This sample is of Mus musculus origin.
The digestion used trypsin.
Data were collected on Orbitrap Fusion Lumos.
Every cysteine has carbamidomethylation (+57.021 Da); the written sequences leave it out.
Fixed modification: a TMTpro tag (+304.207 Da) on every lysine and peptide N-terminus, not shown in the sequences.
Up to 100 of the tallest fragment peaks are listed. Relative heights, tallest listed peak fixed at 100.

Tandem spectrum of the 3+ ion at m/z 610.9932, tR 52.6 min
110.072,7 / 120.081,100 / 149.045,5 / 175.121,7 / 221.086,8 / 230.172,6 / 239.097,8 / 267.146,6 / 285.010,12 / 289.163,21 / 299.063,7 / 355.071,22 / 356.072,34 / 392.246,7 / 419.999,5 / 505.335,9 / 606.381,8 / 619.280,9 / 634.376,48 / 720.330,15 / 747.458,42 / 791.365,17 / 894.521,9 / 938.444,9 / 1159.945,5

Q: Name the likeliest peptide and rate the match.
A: SLELFFATSQNNR
Confidence: good, 90%
Close rivals: none in contention

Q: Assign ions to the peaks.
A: {"120.081": "immonium F", "175.121": "y1", "289.163": "y2", "392.246": "b1", "505.335": "b2", "606.381": "a3", "634.376": "b3", "747.458": "b4", "894.521": "b5"}

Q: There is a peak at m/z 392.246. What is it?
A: At m/z 392.246: b1, corresponding to the first residue (S), charge 1+.

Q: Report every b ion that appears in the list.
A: b1, b2, b3, b4 and b5.

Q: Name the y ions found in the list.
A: y1 and y2.